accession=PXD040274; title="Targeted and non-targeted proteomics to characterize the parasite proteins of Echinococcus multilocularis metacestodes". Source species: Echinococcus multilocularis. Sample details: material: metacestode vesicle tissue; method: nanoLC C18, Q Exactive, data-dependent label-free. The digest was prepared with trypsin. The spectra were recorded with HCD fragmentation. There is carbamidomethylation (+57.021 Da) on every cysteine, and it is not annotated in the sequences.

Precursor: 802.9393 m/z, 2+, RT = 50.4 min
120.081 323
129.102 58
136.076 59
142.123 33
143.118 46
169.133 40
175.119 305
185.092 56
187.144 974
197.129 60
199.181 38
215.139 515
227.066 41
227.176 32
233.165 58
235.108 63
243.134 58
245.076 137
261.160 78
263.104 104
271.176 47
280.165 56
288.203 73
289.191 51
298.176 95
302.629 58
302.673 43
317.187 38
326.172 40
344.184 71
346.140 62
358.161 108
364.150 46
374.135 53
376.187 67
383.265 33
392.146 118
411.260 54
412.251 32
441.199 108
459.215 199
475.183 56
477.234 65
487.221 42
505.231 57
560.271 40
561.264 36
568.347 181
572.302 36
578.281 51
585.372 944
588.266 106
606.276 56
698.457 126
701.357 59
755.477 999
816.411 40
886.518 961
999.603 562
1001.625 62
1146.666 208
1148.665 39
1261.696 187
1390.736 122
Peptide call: TLEDFLMGIPSIIR - 0.99
Modified residues: none | Formula: C73H121N17O21S | Error: -0.2 ppm | Bond coverage: 10 of 13 | Stretches of unproven order: T1-L2, P10-I12
Labelled peaks: y1 (175.119); y2 (288.203); y5 (585.372); y6 (698.457); y7 (755.477); y8 (886.518); y9 (999.603); y10 (1146.666); y11 (1261.696); y12 (1390.736); b2 (215.139); b3 (344.184); b5 (606.276); y2-NH3 (271.176); y5-NH3 (568.347); b2-H2O (197.129); b3-H2O (326.172); b4-H2O (441.199); b5-H2O (588.266); b6-H2O (701.357); a2 (187.144); a5 (578.281); int PS (185.092); int II-CO (199.181); int ED-H2O (227.066); int II (227.176); int FL-CO (233.165); int DF-CO (235.108); int LE (243.134); int ED (245.076); int FL (261.160); int DF (263.104); int IPS-H2O (280.165); int IPS (298.176); int LED (358.161); int EDF-H2O (374.135); int DFL (376.187); int EDF (392.146); int IPSI (411.260); int LEDF (505.231); Imm-F (120.081)